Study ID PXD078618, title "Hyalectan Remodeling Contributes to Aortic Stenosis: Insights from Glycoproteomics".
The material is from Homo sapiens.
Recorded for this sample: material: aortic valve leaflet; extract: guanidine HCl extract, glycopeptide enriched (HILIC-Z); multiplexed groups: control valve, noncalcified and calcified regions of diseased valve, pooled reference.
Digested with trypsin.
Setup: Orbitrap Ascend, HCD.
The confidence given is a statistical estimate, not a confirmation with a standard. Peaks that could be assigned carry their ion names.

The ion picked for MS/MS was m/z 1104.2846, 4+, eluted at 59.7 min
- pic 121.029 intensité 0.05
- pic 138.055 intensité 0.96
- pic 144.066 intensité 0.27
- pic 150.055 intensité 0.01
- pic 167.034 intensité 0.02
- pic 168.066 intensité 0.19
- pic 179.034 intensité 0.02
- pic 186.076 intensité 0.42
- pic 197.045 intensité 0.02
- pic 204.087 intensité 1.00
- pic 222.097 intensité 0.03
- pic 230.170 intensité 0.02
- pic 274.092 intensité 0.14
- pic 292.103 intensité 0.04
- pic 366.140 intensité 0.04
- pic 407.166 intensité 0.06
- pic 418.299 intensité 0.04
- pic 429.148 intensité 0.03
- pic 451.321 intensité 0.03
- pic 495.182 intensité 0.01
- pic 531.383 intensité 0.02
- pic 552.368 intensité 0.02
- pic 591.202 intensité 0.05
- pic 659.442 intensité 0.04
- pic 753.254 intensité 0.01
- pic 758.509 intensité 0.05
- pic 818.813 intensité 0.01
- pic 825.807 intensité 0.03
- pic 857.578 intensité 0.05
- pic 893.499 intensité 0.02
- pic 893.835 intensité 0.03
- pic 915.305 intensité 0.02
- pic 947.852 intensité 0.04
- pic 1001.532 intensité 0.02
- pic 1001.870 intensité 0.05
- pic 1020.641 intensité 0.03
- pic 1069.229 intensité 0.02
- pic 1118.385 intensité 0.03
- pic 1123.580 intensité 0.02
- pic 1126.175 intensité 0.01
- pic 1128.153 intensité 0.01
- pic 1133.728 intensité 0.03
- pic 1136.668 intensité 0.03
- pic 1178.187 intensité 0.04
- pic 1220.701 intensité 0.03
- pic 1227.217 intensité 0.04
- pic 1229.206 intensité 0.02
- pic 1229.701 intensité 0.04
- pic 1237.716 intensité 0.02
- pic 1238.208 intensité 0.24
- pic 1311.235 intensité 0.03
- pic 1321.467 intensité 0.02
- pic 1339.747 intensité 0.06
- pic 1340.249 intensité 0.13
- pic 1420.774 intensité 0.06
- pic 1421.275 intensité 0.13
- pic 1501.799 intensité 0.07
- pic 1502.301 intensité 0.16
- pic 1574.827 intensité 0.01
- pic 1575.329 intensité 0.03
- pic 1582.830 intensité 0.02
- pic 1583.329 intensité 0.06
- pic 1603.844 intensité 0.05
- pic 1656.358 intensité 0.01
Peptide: no reliable match
Neutral mass: 4413.109 Da